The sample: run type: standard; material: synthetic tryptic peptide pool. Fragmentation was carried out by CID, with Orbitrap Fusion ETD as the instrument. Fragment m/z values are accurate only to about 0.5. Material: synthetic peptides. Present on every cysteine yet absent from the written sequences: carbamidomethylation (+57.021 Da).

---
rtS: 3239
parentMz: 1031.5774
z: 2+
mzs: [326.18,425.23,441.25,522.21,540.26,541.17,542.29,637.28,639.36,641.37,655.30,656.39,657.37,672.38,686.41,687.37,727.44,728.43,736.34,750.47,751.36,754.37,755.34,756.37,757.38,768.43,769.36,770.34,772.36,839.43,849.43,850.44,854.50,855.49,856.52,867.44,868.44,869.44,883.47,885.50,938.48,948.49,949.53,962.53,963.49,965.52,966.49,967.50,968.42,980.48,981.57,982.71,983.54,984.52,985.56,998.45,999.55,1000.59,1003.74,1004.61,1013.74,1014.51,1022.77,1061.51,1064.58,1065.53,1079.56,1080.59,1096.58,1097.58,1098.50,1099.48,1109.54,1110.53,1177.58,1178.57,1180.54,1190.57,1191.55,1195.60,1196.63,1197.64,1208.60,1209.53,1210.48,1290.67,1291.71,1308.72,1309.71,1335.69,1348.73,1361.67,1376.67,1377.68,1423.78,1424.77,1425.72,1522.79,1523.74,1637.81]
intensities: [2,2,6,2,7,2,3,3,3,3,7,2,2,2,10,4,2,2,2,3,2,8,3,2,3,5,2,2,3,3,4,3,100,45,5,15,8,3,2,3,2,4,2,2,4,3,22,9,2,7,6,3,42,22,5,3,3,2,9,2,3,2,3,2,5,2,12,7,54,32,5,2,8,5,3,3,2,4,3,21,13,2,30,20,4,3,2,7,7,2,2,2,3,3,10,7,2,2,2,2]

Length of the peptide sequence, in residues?
Residue count: 19.

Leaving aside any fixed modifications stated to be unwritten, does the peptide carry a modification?
Negative.

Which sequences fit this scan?
* VPLDDVDLVLEPAPTSILR | 0.99

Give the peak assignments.
y8 854.50, y10 1096.58, y8 13C 855.49, y9 983.54, y10 13C 1097.58, b11 1208.60, b9 966.49, y9 13C 984.52, y11 1195.60, b11 13C 1209.53, b8 867.44, y11 13C 1196.63, b10 1079.56, y13 1423.78, y6 686.41, b9 13C 967.50, b7 754.37, b8 13C 868.44, y13 13C 1424.77, b10 13C 1080.59, b5 540.26, y12 1308.72, b8-H2O 849.43, b11-H2O 1190.57, y6 13C 687.37, b9-H2O 948.49, b13 1376.67, b7 13C 755.34, b6 639.36, b11-H2O 13C 1191.55, b13 13C 1377.68, y11-H2O 1177.58, y9-H2O 965.52, a8 839.43, y7 757.38, y12-H2O 1290.67, y14 1522.79, b7-H2O 736.34, b10-H2O 1061.51, b9-H2O 13C 949.53, b5-H2O 522.21, b4 425.23, b5 13C 541.17, y14 13C 1523.74

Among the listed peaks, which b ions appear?
b4, b5, b6, b7, b8, b9, b10, b11 and b13.

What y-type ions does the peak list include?
y6, y7, y8, y9, y10, y11, y12, y13 and y14.